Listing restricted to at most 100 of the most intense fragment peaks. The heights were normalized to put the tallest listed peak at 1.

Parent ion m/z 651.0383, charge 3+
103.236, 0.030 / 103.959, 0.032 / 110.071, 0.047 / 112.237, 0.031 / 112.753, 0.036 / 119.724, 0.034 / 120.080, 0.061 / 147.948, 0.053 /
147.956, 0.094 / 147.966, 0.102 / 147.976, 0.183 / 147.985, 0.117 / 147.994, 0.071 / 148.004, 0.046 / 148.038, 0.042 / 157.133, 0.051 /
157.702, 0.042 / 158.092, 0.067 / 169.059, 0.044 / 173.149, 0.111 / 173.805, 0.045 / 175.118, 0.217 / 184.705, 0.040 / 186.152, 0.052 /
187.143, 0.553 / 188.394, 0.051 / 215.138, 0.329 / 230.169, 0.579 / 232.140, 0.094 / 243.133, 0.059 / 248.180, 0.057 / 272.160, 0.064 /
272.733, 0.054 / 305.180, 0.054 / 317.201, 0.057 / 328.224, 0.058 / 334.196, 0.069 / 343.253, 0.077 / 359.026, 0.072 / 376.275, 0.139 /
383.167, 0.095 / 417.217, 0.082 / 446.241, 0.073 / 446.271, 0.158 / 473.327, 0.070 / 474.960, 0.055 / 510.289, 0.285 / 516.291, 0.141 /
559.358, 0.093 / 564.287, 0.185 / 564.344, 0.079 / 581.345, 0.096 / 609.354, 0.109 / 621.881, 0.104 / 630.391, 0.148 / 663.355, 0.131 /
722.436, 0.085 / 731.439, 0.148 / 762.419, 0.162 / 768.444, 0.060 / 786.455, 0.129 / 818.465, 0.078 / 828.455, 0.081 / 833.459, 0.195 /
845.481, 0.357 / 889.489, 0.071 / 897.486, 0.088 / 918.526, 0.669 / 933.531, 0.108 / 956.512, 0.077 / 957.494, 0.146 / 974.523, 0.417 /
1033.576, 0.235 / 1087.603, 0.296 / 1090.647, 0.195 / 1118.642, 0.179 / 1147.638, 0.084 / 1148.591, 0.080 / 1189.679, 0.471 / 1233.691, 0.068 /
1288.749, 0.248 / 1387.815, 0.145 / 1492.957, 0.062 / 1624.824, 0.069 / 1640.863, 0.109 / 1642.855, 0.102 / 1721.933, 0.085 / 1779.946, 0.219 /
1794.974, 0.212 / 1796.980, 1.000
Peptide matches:
#1 [TMT6plex]-SEK[TMT6plex]DTVAVVFGQGR (99%)
Modified residues: a TMT 6/10/11-plex tag on the N-terminus and a TMT 6/10/11-plex tag on K3
Explained intensity: 35%
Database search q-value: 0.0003
Matched peaks:
  918.53 b4+
  230.17 cleaved tag
  1189.68 b7+
  510.29 b5++
  1288.75 b8+
  1033.58 y10+
  175.12 y1+
  833.46 y8+
  1090.65 a6+
  564.29 y5+
  1118.64 b6+
  762.42 y7+
  1387.82 b9+
  663.36 y6+
  232.14 y2+
  417.22 y4+
  1148.59 y11+
  446.24 b2+
  158.09 y1-NH3+
  272.16 int(TVA)
  120.08 imm. F
  317.20 b1+

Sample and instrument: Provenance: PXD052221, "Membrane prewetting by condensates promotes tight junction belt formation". In terms of species, the sample is from Canis lupus familiaris. Sample details: strain: MDCK-II. Protein cleavage by trypsin. Spectra from Orbitrap Fusion Lumos.